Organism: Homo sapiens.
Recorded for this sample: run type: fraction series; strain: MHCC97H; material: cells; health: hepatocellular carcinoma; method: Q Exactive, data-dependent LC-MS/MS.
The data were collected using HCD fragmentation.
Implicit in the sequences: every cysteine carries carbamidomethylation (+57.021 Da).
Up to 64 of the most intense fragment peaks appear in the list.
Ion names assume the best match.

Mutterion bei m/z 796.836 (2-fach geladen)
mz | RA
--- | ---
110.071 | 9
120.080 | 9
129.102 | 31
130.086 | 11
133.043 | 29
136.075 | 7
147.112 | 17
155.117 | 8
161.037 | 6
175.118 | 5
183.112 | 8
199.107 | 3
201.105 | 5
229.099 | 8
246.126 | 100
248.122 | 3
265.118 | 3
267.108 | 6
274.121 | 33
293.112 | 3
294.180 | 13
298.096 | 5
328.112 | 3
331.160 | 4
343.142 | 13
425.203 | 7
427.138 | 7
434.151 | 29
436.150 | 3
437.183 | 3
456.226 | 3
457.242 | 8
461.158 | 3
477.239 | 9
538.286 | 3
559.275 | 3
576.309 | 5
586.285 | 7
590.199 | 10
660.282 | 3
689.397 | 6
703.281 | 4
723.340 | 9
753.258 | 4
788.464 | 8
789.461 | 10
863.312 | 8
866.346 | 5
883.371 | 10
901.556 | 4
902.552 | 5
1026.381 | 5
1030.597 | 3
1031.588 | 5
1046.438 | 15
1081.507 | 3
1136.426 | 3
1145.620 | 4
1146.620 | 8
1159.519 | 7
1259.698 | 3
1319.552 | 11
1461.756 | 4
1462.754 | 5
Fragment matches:
m/z 110.071: imm H
m/z 120.080: imm F
m/z 129.102: y1-H2O
m/z 130.086: y1-NH3
m/z 133.043: a1
m/z 136.075: imm Y
m/z 147.112: y1
m/z 246.126: a2
m/z 265.118: int EY-CO
m/z 267.108: int HE
m/z 274.121: b2
m/z 293.112: int EY
m/z 294.180: y2
m/z 298.096: int CH
m/z 427.138: int CHE
m/z 434.151: b3
m/z 437.183: int CLY
m/z 457.242: y3
m/z 461.158: int YCH
m/z 586.285: y4
m/z 590.199: int YCHE
m/z 660.282: y9(2+)
m/z 723.340: y5
m/z 866.346: y6-NH3
m/z 883.371: y6
m/z 1046.438: y7
m/z 1136.426: b8
m/z 1159.519: y8
m/z 1319.552: y9
Peptide: CLCLYCHEYFK
Match probability: 0.99
Elemental formula: C71H101N17O19S3
Bond coverage: 9 of 10
From protein: Protein S100-A3 (S100A3, P33764)
Location: 81-91